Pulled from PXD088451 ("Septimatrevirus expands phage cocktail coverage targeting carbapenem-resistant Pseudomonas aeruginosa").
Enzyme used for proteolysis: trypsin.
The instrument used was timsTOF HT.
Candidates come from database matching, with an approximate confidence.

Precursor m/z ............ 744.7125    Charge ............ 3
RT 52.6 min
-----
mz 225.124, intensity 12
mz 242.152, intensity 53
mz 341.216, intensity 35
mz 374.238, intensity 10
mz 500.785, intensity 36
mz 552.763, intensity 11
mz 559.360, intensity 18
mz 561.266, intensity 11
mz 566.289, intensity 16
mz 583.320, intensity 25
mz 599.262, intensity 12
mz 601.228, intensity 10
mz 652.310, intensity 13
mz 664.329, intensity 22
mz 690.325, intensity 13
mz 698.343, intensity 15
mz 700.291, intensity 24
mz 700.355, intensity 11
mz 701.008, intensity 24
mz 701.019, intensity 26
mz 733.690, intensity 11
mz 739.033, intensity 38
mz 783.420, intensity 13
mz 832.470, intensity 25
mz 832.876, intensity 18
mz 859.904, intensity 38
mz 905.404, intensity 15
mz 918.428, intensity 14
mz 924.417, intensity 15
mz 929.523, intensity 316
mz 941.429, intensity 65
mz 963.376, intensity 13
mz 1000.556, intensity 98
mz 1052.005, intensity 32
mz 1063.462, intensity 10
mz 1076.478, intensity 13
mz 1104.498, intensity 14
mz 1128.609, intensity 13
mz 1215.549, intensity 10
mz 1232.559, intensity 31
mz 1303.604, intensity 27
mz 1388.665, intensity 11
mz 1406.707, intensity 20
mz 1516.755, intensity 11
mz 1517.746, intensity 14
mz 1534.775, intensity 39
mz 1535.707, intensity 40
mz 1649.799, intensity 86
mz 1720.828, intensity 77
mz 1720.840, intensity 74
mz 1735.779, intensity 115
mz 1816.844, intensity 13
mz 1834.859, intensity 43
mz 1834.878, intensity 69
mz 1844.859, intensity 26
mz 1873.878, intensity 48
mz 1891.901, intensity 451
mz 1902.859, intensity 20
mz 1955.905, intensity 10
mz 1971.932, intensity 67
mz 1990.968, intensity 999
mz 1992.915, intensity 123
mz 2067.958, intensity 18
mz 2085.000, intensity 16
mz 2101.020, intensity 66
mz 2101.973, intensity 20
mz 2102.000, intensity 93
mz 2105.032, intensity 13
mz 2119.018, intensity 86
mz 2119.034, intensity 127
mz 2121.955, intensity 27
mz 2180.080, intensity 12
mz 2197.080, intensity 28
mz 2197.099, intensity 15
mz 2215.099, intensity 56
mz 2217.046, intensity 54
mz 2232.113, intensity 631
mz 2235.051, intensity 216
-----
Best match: IQVGNADQDYQAPSWK[Carbamidomethyl]QVK
Conf.: fairly high
Could also be: none close
Formula: C98H150N28O32 | Share of listed intensity explained: 72% | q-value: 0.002 | Protein match: Tail fiber protein (A0A6M4B7C7) | Residues: 361-379 | Precursor neutral mass: 2231.116 Da | Order taken from the database: S14-W15, Q17-K19
Interpreted peaks: 225.12 b2-NH3 | 242.15 b2 | 341.22 b3 | 374.24 y3 | 500.79 y8++ | 559.36 y4 | 566.29 b6-NH3 | 583.32 b6 | 664.33 y17+++ | 698.34 b7 | 739.03 p-NH3+++ | 783.42 internal-PSWK[Carbamidomethyl]QV | 832.47 y6 | 924.42 b9-NH3 | 929.52 y7 | 941.43 b9 | 1000.56 y8 | 1104.50 b10 | 1128.61 y9 | 1215.55 b11-NH3 | 1232.56 b11 | 1303.60 b12 | 1406.71 y11 | 1516.76 y12-H2O | 1517.75 y12-NH3 | 1534.78 y12 | 1649.80 y13 | 1720.83 y14 | 1816.84 y15-H2O | 1834.88 y15 | 1873.88 y16-H2O | 1891.90 y16 | 1990.97 y17 | 2067.96 b18-H2O | 2101.02 y18-H2O | 2102.00 y18-NH3 | 2119.02 y18 | 2232.11 p